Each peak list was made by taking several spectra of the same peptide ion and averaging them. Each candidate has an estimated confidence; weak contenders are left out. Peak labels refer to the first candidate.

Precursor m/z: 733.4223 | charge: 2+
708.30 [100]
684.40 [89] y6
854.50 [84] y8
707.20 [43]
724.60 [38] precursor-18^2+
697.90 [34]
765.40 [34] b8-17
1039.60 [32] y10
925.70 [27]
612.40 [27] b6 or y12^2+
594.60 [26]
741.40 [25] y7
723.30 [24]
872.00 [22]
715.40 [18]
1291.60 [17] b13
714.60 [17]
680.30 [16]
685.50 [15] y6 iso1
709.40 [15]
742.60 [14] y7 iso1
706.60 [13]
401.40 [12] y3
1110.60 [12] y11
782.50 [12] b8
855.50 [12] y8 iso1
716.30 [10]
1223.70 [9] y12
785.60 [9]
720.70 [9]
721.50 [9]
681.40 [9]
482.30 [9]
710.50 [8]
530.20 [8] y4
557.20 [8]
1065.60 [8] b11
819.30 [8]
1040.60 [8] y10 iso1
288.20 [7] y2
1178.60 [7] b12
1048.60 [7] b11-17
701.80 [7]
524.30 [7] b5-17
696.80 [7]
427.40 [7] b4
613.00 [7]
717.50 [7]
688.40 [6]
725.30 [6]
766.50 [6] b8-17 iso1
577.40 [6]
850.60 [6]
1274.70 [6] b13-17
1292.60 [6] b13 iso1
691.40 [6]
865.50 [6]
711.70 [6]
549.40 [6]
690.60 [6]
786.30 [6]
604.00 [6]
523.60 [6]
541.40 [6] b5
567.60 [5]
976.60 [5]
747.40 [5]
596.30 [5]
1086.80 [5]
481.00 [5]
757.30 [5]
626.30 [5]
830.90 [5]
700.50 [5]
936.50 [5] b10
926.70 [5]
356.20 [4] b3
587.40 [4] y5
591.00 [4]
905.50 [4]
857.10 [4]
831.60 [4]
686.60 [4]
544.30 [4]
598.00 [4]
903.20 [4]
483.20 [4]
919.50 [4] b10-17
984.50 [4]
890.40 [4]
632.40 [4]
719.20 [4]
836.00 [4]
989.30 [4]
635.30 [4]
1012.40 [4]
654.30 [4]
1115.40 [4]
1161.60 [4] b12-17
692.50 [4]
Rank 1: LELANALGPGEILR
Confidence in the match: secure, 99%
Modifications: none; Calculated mass: 1464.8300 Da; Explained intensity: 45%; Protein match: Vacuolar morphogenesis protein 7 homolog (SPCC594.06c, O74509); Position in protein: 178-191; Order taken from the database: L1-E2

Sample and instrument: Taxon: Schizosaccharomyces pombe. MS/MS fragmentation: CID. Fragments were measured at unit resolution, so match them within 0.5 m/z.